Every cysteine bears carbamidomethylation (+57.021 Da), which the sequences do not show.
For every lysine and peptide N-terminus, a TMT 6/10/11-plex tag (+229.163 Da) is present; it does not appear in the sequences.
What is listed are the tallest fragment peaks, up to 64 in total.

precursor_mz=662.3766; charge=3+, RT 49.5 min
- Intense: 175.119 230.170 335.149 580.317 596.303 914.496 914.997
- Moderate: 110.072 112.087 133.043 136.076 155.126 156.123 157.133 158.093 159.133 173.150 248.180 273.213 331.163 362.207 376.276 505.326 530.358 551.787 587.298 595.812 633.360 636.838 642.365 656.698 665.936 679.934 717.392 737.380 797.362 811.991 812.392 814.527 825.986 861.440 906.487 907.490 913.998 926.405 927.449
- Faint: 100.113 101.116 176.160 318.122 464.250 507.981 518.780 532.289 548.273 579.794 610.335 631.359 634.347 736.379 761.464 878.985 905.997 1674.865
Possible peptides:
- KKDEGLYECR (confidence 99%)
Modifications: only the fixed ones; Formula: C78[13C]12H148N19[15N]3O25S; Precursor error: +3.0 ppm; Matched intensity: 31%; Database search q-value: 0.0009
Marked peaks:
imm R-NH3 112.087
imm C(cam) 133.043
imm Y 136.076
y_1-NH3 158.093
y_1 175.119
whole tag 230.170
y_2-NH3 318.122
y_2 335.149
b_3^2 530.358
parent-NH3^3 656.698
b_6^2 679.934
b_7^2 761.464
y_6 797.362
b_8^2 825.986
b_9^2 905.997
y_7 926.405

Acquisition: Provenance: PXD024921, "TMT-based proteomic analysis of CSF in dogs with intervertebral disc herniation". Sample: Canis lupus familiaris. Sample details: material: cerebrospinal fluid; multiplexed groups: intervertebral disc herniation and healthy control, with pooled internal standard. Cleaved with trypsin. The peptides were measured on Q Exactive Plus.